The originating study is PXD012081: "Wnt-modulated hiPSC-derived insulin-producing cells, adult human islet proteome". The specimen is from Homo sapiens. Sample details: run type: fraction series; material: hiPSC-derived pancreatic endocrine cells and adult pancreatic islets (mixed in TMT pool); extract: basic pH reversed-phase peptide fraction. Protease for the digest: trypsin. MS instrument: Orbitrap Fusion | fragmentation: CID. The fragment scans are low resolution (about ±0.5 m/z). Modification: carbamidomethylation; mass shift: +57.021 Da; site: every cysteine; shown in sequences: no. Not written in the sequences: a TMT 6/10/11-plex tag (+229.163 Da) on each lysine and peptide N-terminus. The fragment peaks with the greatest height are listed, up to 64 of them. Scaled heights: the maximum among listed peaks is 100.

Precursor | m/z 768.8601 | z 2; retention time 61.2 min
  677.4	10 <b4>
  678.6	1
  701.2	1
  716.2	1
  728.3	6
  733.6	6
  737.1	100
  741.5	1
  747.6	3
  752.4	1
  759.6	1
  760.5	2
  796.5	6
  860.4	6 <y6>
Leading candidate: NAFDYFNNM[Oxidation]R
P(correct): 60%
Runners-up: something unlisted (40%)
Observed mass: 1535.706 Da